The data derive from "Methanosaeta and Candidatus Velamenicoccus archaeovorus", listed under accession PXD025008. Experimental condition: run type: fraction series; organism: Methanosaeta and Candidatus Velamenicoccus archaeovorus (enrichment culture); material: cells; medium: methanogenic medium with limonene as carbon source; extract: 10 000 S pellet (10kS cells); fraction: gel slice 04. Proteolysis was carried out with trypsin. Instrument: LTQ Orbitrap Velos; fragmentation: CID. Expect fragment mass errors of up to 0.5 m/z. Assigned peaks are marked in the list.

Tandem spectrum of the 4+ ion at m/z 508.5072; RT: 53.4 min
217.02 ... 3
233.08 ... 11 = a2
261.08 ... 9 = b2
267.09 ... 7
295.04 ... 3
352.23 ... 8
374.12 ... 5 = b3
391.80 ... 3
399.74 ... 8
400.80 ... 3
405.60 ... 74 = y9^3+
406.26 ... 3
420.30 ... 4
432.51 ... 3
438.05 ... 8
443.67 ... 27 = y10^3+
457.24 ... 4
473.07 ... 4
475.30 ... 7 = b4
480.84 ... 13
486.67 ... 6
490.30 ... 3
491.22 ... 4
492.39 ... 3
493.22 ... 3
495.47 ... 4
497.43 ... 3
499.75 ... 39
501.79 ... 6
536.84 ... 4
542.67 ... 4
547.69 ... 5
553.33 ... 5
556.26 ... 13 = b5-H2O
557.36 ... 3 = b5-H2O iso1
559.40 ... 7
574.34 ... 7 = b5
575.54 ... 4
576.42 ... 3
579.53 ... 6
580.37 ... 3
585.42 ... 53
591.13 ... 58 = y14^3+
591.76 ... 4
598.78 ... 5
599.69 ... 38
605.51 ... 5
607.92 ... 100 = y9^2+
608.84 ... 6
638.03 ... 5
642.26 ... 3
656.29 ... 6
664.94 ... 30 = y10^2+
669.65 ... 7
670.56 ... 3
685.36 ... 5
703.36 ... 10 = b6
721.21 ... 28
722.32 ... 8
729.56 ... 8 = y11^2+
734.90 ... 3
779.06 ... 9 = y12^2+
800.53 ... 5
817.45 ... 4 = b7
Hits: {"FILTVENPDYYLNHHR": 0.99}
Formula: C94H135N25O26; Calculated monoisotopic mass: 2030.0010 Da; Precursor error: -0.6 ppm; Explained intensity: 50%; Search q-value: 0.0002; Residues the ladder does not order: F1-I2, P8-R16